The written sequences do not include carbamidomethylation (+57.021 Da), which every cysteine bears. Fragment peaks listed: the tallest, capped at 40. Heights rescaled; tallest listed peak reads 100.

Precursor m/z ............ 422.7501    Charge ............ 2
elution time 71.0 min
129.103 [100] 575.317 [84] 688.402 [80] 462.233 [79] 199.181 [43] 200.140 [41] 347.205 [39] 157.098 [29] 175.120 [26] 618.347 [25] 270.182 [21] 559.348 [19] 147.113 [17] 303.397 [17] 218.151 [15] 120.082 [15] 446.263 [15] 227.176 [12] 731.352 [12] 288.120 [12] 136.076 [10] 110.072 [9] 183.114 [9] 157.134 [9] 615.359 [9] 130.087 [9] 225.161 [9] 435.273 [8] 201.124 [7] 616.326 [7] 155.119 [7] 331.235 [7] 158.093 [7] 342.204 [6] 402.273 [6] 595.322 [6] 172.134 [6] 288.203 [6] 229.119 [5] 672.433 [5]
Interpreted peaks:
y1 +R	175.12
y3 +TA	347.21
y4 +D	462.23
y5 +L	575.32
y6 +L	688.40
b2 +GV	157.10
b3 +L	270.18
y1-NH3	158.09
a2	129.10
int(LL-CO)	199.18
int(LD-CO)	201.12
int(LL)	227.18
int(LD)	229.12
int(DTA)	288.12
int(LLD)	342.20
Plausible peptides:
* GVLLDTAR: 0.99
PTMs: none
Calculated mass: 843.4814 Da
Precursor mass error: +5.0 ppm
Bond coverage: 5 of 7
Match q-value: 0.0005
Taxon: Drosophila melanogaster
Precursor neutral mass: 843.486 Da
Order not shown by the fragments: G1-V2, T6-A7

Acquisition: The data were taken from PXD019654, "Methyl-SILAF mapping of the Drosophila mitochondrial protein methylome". Origin (species): Drosophila melanogaster. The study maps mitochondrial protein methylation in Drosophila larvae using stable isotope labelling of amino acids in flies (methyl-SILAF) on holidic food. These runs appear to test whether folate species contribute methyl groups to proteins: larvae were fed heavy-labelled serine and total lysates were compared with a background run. Digest: trypsin. Ions fragmented via HCD.